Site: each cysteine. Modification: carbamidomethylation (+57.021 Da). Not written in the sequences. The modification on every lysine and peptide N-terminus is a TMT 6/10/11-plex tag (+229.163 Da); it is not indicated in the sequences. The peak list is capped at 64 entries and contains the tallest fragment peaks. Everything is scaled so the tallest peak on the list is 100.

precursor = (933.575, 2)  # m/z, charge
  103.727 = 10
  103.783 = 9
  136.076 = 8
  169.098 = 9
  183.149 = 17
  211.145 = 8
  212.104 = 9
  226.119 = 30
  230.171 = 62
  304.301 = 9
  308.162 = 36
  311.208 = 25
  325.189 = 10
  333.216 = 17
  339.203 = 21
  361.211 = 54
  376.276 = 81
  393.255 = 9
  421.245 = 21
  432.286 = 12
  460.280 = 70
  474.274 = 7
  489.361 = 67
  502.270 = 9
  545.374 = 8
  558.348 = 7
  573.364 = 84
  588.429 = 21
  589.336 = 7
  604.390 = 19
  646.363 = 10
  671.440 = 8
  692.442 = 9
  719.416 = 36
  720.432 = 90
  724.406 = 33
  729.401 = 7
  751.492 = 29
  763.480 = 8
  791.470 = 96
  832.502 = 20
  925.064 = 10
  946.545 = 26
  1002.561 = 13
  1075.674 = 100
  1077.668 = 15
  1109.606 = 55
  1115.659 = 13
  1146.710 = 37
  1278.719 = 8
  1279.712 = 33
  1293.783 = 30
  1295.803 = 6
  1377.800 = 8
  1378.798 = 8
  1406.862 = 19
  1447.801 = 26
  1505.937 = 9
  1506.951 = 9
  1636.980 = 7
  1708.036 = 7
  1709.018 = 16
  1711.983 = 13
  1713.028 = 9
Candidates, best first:
- MVLFAPNIYVLK (confidence 0.99)
Modifications: only the fixed ones; Calculated mass: 1865.1254 Da; Matched intensity: 63%; Backbone bonds with an ion: 10 of 11; Observed mass: 1865.135 Da; Specificity: one end was not made by the enzyme; Order not shown by the fragments: P6-N7
Assignments: Imm-Y = 136.076, internal AP = 169.098, internal PN = 212.104, whole tag = 230.171, internal PNI = 325.189, a1 = 333.216, b1 = 361.211, y1 = 376.276, a2 = 432.286, b2 = 460.280, y2 = 489.361, a3 = 545.374, b3 = 573.364, y3 = 588.429, a4 = 692.442, b4 = 720.432, y4 = 751.492, a5 = 763.480, b5 = 791.470, parent-NH3++ = 925.064, b7 = 1002.561, y7 = 1075.674, b8 = 1115.659, y8 = 1146.710, b9 = 1278.719, y9 = 1293.783, y10 = 1406.862, y11 = 1505.937, y11 13C = 1506.951

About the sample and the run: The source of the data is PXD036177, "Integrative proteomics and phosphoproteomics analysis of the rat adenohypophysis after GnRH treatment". The origin of the sample is Rattus norvegicus. Recorded for this sample: material: adenohypophysis; multiplexed conditions: negative control and GnRH (gonadorelin) treated. The sample was digested using trypsin. Acquired on Q Exactive HF with HCD.